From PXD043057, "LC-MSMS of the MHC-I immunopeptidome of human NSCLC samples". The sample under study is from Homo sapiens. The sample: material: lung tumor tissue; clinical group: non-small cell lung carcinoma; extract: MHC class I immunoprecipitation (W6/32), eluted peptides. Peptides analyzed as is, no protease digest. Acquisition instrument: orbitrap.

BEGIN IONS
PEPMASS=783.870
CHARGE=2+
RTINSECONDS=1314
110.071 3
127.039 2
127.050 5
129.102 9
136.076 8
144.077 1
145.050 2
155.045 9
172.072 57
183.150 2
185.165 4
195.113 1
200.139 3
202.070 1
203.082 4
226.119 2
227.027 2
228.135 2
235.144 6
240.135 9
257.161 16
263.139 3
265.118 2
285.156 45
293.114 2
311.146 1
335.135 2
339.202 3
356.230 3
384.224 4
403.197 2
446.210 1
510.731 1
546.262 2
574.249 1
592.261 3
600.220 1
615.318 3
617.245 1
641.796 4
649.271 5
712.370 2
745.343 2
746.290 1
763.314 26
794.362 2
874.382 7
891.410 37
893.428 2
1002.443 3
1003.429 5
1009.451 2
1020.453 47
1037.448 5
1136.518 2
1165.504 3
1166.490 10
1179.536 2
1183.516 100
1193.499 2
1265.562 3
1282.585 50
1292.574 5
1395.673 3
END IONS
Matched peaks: 136.076 immonium Y, 144.077 a(2), 155.045 b(2)-NH3, 172.072 b(2), 200.139 internal NI-CO, 228.135 internal NI, 235.144 internal VY-CO, 257.161 a(3), 263.139 internal VY, 265.118 internal YE-CO, 285.156 b(3), 293.114 internal YE, 356.230 a(4), 384.224 b(4), 446.210 y(8)++, 510.731 y(9)++, 546.262 y(5), 592.261 y(10)++, 641.796 y(11)++, 649.271 y(6), 746.290 y(7)-NH3, 763.314 y(7), 874.382 y(8)-NH3, 891.410 y(8), 1002.443 y(9)-H2O, 1003.429 y(9)-NH3, 1020.453 y(9), 1165.504 y(10)-H2O, 1166.490 y(10)-NH3, 1183.516 y(10), 1265.562 y(11)-NH3, 1282.585 y(11), 1395.673 y(12)
Hits:
* GNIVYEKNCRNEAG, firm
Molecular formula: C64H103N21O23S; Theoretical neutral mass: 1565.7256 Da; Share of listed intensity explained: 84%; Bonds covered: 8 of 13; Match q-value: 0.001; Protein: Transmembrane glycoprotein NMB (GPNMB, Q14956); Neutral mass: 1565.725 Da